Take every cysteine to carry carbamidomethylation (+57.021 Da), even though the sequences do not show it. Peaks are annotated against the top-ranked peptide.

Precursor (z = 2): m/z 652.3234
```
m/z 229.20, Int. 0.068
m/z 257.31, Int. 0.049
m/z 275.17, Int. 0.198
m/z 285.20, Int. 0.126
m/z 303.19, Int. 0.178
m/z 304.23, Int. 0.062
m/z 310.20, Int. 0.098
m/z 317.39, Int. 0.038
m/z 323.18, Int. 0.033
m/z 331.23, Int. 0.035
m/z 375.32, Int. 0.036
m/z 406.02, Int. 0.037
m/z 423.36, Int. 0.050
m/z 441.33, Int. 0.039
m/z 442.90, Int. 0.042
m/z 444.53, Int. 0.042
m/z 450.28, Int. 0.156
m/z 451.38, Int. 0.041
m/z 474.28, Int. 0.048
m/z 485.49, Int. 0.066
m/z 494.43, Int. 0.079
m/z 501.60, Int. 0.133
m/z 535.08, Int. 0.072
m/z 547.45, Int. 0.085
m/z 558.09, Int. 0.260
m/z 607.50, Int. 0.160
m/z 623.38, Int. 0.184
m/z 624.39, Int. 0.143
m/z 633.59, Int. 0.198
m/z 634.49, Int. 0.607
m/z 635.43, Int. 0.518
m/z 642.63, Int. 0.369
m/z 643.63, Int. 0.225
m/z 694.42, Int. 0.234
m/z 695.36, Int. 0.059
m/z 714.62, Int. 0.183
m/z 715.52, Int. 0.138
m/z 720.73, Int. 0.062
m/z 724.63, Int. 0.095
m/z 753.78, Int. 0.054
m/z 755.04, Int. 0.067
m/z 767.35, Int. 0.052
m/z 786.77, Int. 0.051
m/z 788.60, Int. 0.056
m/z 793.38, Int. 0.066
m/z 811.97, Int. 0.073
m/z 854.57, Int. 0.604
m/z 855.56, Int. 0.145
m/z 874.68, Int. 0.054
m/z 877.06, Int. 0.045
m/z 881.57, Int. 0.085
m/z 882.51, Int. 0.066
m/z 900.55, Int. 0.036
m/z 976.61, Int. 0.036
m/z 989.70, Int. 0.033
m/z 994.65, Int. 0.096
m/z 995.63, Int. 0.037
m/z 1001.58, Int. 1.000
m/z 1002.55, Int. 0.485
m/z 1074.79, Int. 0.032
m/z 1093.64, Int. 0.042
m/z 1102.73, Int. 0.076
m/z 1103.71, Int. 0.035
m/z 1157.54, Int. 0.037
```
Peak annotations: y2 +YK at 310.20, y3 +I at 423.36, y4 +A at 494.43, y5 +E at 623.38, y6 +A at 694.42, y7 +C at 854.57, y8 +F at 1001.58, y8(2+) at 501.60, y9(2+) +L at 558.09, b2 +[Acetyl]-FL at 303.19, b3 +F at 450.28, b7 at 881.57, b8 +I at 994.65, b9 +Y at 1157.54, b2-H2O at 285.20, b8-H2O at 976.61, a2 at 275.17, b3 M+1 at 451.38, y6 M+1 at 695.36, y7 M+1 at 855.56, b8 M+1 at 995.63, y8 M+1 at 1002.55
Plausible peptides:
1. [Acetyl]-FLFCAEAIYK (medium, 70%)
2. other (very low, 30%)
Precursor neutral mass: 1302.632 Da

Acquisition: Sample origin: Arabidopsis thaliana. Enzyme used for proteolysis: trypsin. The peptides were measured on LTQ Orbitrap Velos. Low-resolution MS/MS; allow 0.5 m/z on fragment masses.